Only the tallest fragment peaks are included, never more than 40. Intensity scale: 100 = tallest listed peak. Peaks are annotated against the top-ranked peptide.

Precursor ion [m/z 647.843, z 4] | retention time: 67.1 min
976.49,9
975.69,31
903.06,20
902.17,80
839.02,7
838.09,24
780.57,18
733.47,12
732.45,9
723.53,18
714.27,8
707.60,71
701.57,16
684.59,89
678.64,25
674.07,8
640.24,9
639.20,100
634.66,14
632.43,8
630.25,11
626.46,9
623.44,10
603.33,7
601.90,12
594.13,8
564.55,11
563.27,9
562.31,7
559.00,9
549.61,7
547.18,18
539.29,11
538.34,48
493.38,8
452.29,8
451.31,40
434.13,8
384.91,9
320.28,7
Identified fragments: 320.28 = y3++, 451.31 = y1, 452.29 = y1 isotope, 493.38 = b6++, 538.34 = y2, 539.29 = y2 isotope, 547.18 = b2, 549.61 = b7++, 623.44 = b8++, 639.20 = y3, 640.24 = y3 isotope, 674.07 = b9++, 714.27 = b10-H2O++, 723.53 = b10++, 780.57 = b11++, 838.09 = b12++, 902.17 = b13++, 975.69 = b14++
Best match: [TMTpro]-EIEN[Deamidated]GHIFTVNDQFTSK[TMTpro]
Estimated confidence: high, 90%
Calculated mass: 2587.3415 Da; Bond coverage: 12 of 16; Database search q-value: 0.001; Source protein: Cullin-3 (CUL3, Q13618); Protein positions: 652-668; Stretches of unproven order: E1-I2, E3-H6

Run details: The sample derives from Homo sapiens. Sample conditions: material: retina (macular punch inferior to fovea); mixed in multiplex: post-mortem interval 12 h and 18 h, 7 donors; fraction: high pH fraction 26% acetonitrile. Proteolytic enzyme: trypsin. MS2 spectra: CID, acquired on Orbitrap Eclipse. Fragment masses are of low resolution, good to about 0.5 m/z.